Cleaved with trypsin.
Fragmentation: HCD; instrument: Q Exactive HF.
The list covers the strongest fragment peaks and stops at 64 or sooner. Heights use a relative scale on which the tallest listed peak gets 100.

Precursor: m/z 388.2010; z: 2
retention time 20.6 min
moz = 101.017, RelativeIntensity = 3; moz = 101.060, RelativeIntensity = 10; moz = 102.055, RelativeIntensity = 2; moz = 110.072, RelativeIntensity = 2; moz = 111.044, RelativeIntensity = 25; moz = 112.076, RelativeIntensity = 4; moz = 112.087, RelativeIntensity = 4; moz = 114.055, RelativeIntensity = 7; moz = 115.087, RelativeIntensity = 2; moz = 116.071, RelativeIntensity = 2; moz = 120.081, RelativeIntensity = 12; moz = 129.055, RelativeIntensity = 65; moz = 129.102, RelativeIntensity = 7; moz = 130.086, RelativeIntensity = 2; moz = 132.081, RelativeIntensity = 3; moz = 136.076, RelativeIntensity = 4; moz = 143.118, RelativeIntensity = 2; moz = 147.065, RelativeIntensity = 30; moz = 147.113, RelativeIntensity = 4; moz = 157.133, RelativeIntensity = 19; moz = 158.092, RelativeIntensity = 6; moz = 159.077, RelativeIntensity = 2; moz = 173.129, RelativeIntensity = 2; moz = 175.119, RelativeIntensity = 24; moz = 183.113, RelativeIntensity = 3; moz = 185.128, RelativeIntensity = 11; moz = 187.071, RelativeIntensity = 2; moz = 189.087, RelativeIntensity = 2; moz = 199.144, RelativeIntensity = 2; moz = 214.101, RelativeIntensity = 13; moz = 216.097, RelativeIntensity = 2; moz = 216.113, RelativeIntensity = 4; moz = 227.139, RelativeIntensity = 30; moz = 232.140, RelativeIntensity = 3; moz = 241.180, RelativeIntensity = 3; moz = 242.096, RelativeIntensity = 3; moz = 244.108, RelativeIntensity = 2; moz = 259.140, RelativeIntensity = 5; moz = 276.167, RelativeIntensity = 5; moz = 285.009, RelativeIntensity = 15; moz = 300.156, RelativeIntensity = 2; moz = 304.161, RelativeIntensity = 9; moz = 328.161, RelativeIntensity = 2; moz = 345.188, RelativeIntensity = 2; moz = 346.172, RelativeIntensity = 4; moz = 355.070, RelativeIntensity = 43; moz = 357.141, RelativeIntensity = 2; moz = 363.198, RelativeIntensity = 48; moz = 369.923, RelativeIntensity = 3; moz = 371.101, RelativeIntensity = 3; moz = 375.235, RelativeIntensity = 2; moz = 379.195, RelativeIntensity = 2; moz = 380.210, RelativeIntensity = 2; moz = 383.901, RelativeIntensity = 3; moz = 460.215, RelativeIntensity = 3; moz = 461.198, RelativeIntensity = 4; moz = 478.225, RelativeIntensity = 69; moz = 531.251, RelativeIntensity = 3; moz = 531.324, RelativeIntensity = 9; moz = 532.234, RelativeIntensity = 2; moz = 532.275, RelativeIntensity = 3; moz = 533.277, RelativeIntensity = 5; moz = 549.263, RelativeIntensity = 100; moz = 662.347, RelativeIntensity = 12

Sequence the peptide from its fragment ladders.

The precursor sits at m/z 388.2010 with charge 2+, so the neutral mass is 774.387 Da.

y ions: C-terminus first, starting mass water plus a proton (19.018):
y1 175.119: +156.101 = R
y2 276.167: +101.048 = T
y3 363.198: +87.031 = S
y4 478.225: +115.027 = D
y5 549.263: +71.038 = A
y6 662.347: +113.084 = L/I
MH+ exceeds the last y ion by 113.05, corresponding to A with the terminal +42.01

b series, N-terminal end first, starting from the mass of a proton (1.007):
b1 114.055: +113.048 = A with the terminal +42.01
b2 227.139: +113.084 = L/I

Matched to (ac)-ALADSTR, 774.387 Da calc. Caveat: nothing in these steps tells L from I.

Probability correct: 0.99
Labelled peaks: 112.09 = imm(R-NH3) | 114.06 = b1 | 157.13 = int LA-CO | 158.09 = y1-NH3 | 159.08 = int AD-CO | 175.12 = y1 | 185.13 = int LA | 187.07 = int AD | 189.09 = int ST | 199.14 = a2 | 227.14 = b2 | 259.14 = y2-NH3 | 276.17 = y2 | 300.16 = int LAD | 345.19 = y3-H2O | 346.17 = y3-NH3 | 363.20 = y3 | 379.20 = prec-H2O²⁺ | 460.22 = y4-H2O | 461.20 = y4-NH3 | 478.23 = y4 | 531.25 = y5-H2O | 532.23 = y5-NH3 | 549.26 = y5 | 662.35 = y6